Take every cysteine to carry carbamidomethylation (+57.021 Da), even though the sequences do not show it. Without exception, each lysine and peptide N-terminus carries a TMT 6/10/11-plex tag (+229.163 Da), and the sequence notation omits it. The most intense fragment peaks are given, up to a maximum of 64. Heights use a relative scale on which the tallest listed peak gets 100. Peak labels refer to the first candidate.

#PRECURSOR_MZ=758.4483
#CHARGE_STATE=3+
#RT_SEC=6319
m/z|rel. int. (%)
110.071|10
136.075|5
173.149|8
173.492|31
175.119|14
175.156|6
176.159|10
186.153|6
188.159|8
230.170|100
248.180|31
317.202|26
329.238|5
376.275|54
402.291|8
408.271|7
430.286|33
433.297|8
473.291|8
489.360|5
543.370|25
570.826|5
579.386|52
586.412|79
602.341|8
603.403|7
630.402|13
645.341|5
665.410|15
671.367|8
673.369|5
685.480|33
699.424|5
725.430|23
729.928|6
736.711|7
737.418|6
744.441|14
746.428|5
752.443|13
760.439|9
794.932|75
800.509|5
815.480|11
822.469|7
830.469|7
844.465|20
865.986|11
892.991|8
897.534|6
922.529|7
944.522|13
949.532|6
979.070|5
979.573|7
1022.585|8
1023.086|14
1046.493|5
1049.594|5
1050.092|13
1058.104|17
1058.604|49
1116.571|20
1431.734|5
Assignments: y1 +K at 376.275, y2 +I at 489.360, y3 +P at 586.412, y4 +V at 685.480, y5 +D at 800.509, y6++ +K at 579.386, y8++ +GD at 665.410, y9++ +E at 729.928, y11++ +NA at 822.469, y12++ +S at 865.986, y13++ +L at 922.529, y14++ +L at 979.070, b1 +S at 317.202, b2 +L at 430.286, b3 +L at 543.370, b4 +S at 630.402, b5 +N at 744.441, b6 +A at 815.480, b7 +E at 944.522, b9 +GD at 1116.571, b10++ +K at 737.418, b11++ +D at 794.932, b12++ +V at 844.465, b13++ +P at 892.991, b14++ +I at 949.532, a2 at 402.291, precursor-H2O+++ at 752.443, DK internal at 473.291, GDKD internal at 645.341, whole tag at 230.170, y14++ 13C at 979.573
Hits: {"SLLSNAEGDKDVPIK": "high"}
PTMs: only the fixed ones
Molecular formula: C92[13C]12H176N21[15N]3O31
Calculated mass: 2272.3247 Da
Precursor error: -0.7 ppm
Share of listed intensity explained: 66%
Cleavages seen: 13 of 14
Protein: Carbonic anhydrase (CA1, A0A8D0JYP3)
Protein positions: 235-249
Organism: Sus scrofa

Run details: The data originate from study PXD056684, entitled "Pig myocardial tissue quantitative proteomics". Sample source (organism): Sus scrofa domesticus. The study asks how low cumulative doses of doxorubicin affect the myocardium of pigs with pre-existing left ventricular pressure overload from aortic banding. Sixteen pigs were split into control, doxorubicin, banding and banding plus doxorubicin groups, and the heart tissue was analysed by TMT10plex quantitative proteomics, with groups mixed within each multiplex run. Sample conditions: strain: Large White; material: myocardial tissue. Enzyme: trypsin. Run on Orbitrap Fusion, fragmented with HCD.